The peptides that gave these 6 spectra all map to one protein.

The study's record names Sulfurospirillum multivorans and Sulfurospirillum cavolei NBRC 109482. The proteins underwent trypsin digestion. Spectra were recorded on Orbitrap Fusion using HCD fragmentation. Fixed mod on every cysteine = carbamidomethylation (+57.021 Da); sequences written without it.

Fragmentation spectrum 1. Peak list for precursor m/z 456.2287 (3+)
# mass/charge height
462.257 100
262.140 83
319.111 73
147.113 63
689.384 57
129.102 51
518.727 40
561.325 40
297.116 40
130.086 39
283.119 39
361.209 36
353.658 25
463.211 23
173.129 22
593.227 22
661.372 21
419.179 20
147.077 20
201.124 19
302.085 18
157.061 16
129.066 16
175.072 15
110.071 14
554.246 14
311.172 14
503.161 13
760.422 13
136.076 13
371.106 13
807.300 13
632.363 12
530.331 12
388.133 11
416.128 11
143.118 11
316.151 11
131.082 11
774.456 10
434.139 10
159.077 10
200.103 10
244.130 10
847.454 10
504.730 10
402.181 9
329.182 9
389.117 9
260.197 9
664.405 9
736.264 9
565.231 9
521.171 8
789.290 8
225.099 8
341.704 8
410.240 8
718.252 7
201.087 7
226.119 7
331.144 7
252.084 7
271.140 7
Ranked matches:
1. HSCAHLMAQAIK 99%
Peak labels:
ion	m/z
y1	147.113
y2	260.197
y5	530.331
y6	661.372
y7	774.456
b2	225.099
b5	593.227
b5++	297.116
b6++	353.658
b7++	419.179
b9++	518.727
b10++	554.246
y1-H2O	129.102
y1-NH3	130.086
a5	565.231
AQA internal	271.140
MAQ internal	331.144
MAQA internal	402.181
immonium H	110.071

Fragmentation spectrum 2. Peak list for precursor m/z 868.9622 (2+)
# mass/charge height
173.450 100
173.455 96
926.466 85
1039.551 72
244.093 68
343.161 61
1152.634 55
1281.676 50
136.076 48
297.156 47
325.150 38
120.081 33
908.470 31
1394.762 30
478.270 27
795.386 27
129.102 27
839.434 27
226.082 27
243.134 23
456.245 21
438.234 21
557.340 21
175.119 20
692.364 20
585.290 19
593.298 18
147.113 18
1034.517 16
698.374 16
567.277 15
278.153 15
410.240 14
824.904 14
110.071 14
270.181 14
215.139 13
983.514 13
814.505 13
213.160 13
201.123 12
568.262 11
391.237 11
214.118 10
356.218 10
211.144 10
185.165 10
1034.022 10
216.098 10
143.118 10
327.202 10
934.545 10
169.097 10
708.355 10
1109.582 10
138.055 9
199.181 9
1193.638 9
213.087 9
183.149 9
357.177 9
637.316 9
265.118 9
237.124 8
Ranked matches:
1. ENVLEILSFVDSIMK 99%
Peak labels:
ion	m/z
y1	147.113
y2	278.153
y3	391.237
y4	478.270
y5	593.298
y6	692.364
y7	839.434
y8	926.466
y9	1039.551
y10	1152.634
y11	1281.676
y12	1394.762
b2	244.093
b3	343.161
b4	456.245
b5	585.290
b6	698.374
y1-H2O	129.102
b2-H2O	226.082
b3-H2O	325.150
b4-H2O	438.234
b5-H2O	567.277
b5-NH3	568.262
a2	216.098
VL-CO internal	185.165
LS internal	201.123
VL internal	213.160
NV internal	214.118
LE-CO internal	215.139
LE internal	243.134
NVL internal	327.202
LEI internal	356.218
immonium F	120.081

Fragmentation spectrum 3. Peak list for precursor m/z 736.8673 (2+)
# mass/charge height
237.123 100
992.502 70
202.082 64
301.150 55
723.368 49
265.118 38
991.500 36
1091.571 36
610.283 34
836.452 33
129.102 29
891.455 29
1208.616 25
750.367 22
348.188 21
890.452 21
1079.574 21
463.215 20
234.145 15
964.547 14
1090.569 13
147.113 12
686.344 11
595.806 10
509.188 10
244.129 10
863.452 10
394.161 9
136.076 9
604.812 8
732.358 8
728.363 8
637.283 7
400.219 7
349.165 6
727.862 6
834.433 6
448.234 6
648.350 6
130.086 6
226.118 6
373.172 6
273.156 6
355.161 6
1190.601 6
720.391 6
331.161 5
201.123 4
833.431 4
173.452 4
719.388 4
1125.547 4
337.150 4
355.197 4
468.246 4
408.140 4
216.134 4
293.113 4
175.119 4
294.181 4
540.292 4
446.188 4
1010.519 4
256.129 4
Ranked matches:
1. TYEDKILFDNSK 99%
Peak labels:
ion	m/z
y1	147.113
y2	234.145
y3	348.188
y4	463.215
y5	610.283
y6	723.368
y7	836.452
y8	964.547
y9	1079.574
y9++	540.292
y10	1208.616
y10++	604.812
y11++	686.344
b2	265.118
b3	394.161
b4	509.188
b5	637.283
b6	750.367
b7	863.452
b8	1010.519
b9	1125.547
y1-H2O	129.102
y1-NH3	130.086
y2-H2O	216.134
y3-NH3	331.161
y4-NH3	446.188
y10-H2O	1190.601
y10-H2O++	595.806
b6-H2O	732.358
b8-H2O	992.502
a2	237.123
parent-H2O++	727.862
NS internal	202.082
DK internal	244.129
YE internal	293.113
EDK-H2O internal	355.161
EDK internal	373.172
YED internal	408.140
immonium Y	136.076
parent-H2O++ isotope	728.363

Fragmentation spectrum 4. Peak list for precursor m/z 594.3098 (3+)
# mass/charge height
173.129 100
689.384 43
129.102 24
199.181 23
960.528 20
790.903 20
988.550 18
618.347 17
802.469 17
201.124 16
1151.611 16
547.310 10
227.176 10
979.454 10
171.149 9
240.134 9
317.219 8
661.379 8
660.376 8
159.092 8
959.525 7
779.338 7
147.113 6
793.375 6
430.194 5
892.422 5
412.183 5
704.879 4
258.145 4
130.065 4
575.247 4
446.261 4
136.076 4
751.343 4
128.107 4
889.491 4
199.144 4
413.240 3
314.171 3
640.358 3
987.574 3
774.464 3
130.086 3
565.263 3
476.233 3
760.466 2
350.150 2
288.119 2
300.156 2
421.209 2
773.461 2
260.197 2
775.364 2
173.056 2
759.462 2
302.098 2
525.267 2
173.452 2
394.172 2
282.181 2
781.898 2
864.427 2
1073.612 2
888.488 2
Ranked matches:
1. SIGDEKYWIAATEGLK 99%
Peak labels:
ion	m/z
y1	147.113
y2	260.197
y3	317.219
y4	446.261
y5	547.310
y6	618.347
y7	689.384
y8	802.469
y9	988.550
y10	1151.611
y11++	640.358
y12++	704.879
y14++	790.903
b2	201.124
b3	258.145
b7	793.375
b8	979.454
y1-H2O	129.102
y1-NH3	130.086
y14-H2O++	781.898
b3-H2O	240.134
b7-H2O	775.364
a2	173.129
GD internal	173.056
TEG internal	288.119
EGL internal	300.156
GDE internal	302.098
YW internal	350.150
EKY internal	421.209
GDEK internal	430.194
immonium Y	136.076
immonium W	159.092
Another precursor seems to contribute: IIADIPALMTK (2+), giving b2 227.176, b4 413.240, y6 660.376, y7 773.461, y8 888.488, y9 959.525

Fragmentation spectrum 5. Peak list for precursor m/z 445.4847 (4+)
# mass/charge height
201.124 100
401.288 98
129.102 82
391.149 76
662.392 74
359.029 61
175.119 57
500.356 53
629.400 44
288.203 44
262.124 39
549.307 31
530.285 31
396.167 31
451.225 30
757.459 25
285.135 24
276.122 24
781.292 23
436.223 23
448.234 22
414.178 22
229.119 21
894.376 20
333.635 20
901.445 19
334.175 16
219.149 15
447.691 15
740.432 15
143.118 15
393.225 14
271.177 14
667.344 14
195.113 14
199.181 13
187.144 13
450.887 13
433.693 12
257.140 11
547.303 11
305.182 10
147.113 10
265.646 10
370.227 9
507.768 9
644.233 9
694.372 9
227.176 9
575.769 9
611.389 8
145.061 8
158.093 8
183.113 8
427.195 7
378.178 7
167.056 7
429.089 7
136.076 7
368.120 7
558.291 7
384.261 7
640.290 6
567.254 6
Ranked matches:
1. HFEHDDLKQEVLLR 99%
Peak labels:
ion	m/z
y1	175.119
y2	288.203
y3	401.288
y4	500.356
y5	629.400
y6	757.459
b2	285.135
b3	414.178
b4++	276.122
b5++	333.635
b6	781.292
b6++	391.149
b7	894.376
b7++	447.691
b9++	575.769
b10++	640.290
b10+++	427.195
y1-NH3	158.093
y2-NH3	271.177
y3-NH3	384.261
y5-H2O	611.389
y6-NH3	740.432
y6-H2O++	370.227
b3-H2O	396.167
b9-NH3++	567.254
a2	257.140
LL-CO internal	199.181
DL-CO internal	201.124
LL internal	227.176
DL internal	229.119
HDD internal	368.120

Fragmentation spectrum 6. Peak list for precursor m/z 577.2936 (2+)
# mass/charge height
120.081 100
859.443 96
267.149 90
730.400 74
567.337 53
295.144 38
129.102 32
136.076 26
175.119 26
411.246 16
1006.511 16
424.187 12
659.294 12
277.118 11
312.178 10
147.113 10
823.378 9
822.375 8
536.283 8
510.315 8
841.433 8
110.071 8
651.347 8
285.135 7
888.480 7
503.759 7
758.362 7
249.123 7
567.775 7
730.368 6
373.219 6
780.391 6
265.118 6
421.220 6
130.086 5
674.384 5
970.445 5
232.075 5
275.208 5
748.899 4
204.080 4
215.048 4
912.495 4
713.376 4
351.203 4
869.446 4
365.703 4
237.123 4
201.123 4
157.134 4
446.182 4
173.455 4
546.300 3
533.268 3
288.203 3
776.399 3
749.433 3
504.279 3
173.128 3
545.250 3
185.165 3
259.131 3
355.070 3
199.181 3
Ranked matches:
1. FFEYGVVHR 99%
Peak labels:
ion	m/z
y1	175.119
y2	312.178
y3	411.246
y4	510.315
y5	567.337
y6	730.400
y6++	365.703
y7	859.443
y8	1006.511
y8++	503.759
b2	295.144
b3	424.187
y6-NH3	713.376
y7-H2O	841.433
y7-H2O++	421.220
a2	267.149
FE-CO internal	249.123
FE internal	277.118
immonium H	110.071
immonium F	120.081
immonium Y	136.076

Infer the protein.
Threonine--tRNA ligase (thrS, A0AA86AK85, Sulfurospirillum multivorans).

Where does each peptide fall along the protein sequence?
TYEDKILFDNSK (26-37), HSCAHLMAQAIK (45-56), HFEHDDLKQEVLLR (119-132), FFEYGVVHR (324-332), ENVLEILSFVDSIMK (364-378), SIGDEKYWIAATEGLK (395-410).

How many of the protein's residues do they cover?
Sequence coverage is 13% (78 of 605 residues).